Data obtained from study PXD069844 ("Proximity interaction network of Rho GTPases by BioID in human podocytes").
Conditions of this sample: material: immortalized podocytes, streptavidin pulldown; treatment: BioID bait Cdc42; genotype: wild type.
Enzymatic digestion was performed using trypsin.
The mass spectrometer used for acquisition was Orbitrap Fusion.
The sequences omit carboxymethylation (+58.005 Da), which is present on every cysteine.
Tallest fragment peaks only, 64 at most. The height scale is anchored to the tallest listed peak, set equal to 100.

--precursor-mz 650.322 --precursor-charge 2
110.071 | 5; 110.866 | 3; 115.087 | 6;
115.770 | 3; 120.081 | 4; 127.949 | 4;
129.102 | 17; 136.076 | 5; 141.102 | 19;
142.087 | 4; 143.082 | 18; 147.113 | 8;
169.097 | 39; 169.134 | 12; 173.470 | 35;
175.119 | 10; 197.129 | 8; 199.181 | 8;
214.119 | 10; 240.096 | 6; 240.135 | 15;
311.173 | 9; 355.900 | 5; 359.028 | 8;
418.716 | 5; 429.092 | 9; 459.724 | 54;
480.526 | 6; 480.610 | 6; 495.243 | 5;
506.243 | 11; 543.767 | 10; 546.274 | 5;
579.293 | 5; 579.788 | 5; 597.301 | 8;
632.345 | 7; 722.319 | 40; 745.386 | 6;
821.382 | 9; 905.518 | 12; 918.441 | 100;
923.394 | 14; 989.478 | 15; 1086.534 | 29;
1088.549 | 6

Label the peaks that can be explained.
175.119 is y1 +R | 506.243 is y4 +AVC | 722.319 is y6 +SE | 821.382 is y7 +V | 918.441 is y8 +P | 459.724 is y8²⁺ | 989.478 is y9 +A | 495.243 is y9²⁺ | 1086.534 is y10 +P | 543.767 is y10²⁺ | 579.293 is y11²⁺ +A | 143.082 is b2 +AA | 214.119 is b3 +A | 311.173 is b4 +P | 115.087 is a2 | 141.102 is AP-CO internal | 169.097 is AP internal | 169.134 is PV-CO internal | 197.129 is PV internal | 240.135 is AAP internal

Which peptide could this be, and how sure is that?
#1 AAAPAPVSEAVCR	almost certain